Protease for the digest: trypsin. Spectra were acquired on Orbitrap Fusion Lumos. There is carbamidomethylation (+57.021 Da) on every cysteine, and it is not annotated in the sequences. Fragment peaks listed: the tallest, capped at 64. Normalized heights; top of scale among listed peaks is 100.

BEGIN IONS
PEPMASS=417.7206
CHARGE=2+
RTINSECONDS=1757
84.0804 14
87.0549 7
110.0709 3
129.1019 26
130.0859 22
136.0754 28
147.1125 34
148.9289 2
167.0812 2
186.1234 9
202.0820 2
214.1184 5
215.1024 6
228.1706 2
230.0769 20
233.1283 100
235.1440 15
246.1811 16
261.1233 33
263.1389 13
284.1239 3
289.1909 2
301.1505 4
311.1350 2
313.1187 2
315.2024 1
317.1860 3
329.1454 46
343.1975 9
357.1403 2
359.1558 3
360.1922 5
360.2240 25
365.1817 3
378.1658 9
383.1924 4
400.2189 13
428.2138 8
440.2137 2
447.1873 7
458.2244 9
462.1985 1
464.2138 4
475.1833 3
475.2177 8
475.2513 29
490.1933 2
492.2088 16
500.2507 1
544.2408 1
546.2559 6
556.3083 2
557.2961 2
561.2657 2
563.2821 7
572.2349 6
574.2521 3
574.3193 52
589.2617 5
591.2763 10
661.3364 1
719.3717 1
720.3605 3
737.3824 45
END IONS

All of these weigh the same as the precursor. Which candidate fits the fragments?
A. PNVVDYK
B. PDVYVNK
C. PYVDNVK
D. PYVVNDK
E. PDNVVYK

PYVDNVK, labeled C.

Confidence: 0.99
Explained peaks:
m/z 84.0804: imm(K-NH3)
m/z 87.0549: imm(N)
m/z 129.1019: y1-H2O
m/z 130.0859: y1-NH3
m/z 136.0754: imm(Y)
m/z 147.1125: y1
m/z 186.1234: internal NV-CO
m/z 202.0820: internal DN-CO
m/z 214.1184: internal NV
m/z 215.1024: internal VD
m/z 228.1706: y2-H2O
m/z 230.0769: internal DN
m/z 233.1283: a2
m/z 235.1440: internal YV-CO
m/z 246.1811: y2
m/z 261.1233: b2
m/z 263.1389: internal YV
m/z 329.1454: internal VDN
m/z 343.1975: y3-NH3
m/z 360.1922: b3
m/z 360.2240: y3
m/z 378.1658: internal YVD
m/z 428.2138: internal VDNV
m/z 458.2244: y4-NH3
m/z 475.2177: b4
m/z 475.2513: y4
m/z 492.2088: internal YVDN
m/z 556.3083: y5-H2O
m/z 557.2961: y5-NH3
m/z 561.2657: a5
m/z 572.2349: b5-NH3
m/z 574.3193: y5
m/z 589.2617: b5
m/z 719.3717: y6-H2O
m/z 720.3605: y6-NH3
m/z 737.3824: y6